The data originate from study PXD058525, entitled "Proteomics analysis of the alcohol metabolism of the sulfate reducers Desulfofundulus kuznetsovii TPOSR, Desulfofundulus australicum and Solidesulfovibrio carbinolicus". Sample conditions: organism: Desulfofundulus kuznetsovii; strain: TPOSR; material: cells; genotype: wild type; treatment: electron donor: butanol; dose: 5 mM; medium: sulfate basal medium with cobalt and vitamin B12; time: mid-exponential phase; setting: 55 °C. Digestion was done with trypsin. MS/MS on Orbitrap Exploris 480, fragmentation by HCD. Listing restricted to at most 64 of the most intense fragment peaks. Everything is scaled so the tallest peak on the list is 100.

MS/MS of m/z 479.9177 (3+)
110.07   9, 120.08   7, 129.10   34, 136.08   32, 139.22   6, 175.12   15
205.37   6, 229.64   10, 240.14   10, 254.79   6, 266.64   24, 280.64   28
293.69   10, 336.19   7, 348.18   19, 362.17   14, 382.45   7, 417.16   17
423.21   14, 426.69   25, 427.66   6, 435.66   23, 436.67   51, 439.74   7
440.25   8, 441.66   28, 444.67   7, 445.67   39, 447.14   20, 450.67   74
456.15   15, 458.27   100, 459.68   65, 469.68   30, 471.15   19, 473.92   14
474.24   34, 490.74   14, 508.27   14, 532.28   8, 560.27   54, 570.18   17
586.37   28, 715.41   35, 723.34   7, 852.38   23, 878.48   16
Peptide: RHEHYEKPSVR
Assignment confidence: very high
Also possible: -
Molecular formula: C62H96N22O18
Precursor error: +2.8 ppm
Cleavages seen: 6 of 10
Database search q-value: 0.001
Neutral mass: 1436.731 Da
Peak labels:
110.07   9 immonium H, 120.08   7 none, 129.10   34 none, 136.08   32 immonium Y, 139.22   6 none, 175.12   15 y1
205.37   6 none, 229.64   10 y4 2+, 240.14   10 none, 254.79   6 none, 266.64   24 none, 280.64   28 b4 2+
293.69   10 y5 2+, 336.19   7 none, 348.18   19 none, 362.17   14 b5 2+, 382.45   7 none, 417.16   17 none
423.21   14 b3, 426.69   25 b6 2+, 427.66   6 none, 435.66   23 none, 436.67   51 none, 439.74   7 y7 2+
440.25   8 none, 441.66   28 none, 444.67   7 none, 445.67   39 none, 447.14   20 none, 450.67   74 none
456.15   15 none, 458.27   100 y4, 459.68   65 none, 469.68   30 none, 471.15   19 none, 473.92   14 p-H2O 3+
474.24   34 p-NH3 3+, 490.74   14 b7 2+, 508.27   14 y8 2+, 532.28   8 a4, 560.27   54 b4, 570.18   17 none
586.37   28 y5, 715.41   35 y6, 723.34   7 b5, 852.38   23 b6, 878.48   16 y7